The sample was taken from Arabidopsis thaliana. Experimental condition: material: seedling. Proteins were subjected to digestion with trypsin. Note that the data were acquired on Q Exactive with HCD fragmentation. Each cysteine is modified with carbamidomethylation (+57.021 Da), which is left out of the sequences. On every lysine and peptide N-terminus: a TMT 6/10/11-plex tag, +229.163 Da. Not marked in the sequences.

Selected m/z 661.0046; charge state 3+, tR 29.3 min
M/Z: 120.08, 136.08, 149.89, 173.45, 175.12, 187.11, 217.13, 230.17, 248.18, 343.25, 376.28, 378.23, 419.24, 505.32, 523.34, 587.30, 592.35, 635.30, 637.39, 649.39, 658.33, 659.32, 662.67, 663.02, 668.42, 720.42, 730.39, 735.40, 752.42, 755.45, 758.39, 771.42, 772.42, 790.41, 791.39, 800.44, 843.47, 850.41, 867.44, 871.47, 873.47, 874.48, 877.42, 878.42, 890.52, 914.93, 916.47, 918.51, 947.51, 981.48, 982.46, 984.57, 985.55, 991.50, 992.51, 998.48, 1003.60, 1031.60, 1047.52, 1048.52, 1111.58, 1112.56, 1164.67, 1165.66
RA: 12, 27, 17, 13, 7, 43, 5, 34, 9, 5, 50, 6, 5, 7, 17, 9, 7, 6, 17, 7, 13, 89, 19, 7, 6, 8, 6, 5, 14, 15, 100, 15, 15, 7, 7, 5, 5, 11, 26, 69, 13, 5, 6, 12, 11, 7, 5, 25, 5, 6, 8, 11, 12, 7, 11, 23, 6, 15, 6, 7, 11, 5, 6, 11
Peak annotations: {"y1": 175.12, "y8": 877.42, "y10": 1047.52, "b3": 587.30, "b5": 771.42, "b7": 991.50, "b6-18": 916.47, "immonium Y": 136.08, "whole tag": 230.17}
Best candidate: NQDALYGLSGVSWEGR - fairly high, 90%
Modifications: only the fixed ones | Molecular formula: C84[13C]4H134N23[15N]O28 | Calculated monoisotopic mass: 1979.9904 Da | Error: +0.8 ppm | Share of listed intensity explained: 12% | Cleavages seen: 6 of 15 | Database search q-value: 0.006 | Residues whose order the peaks leave open: N1-D3, A4-L5, S9-G15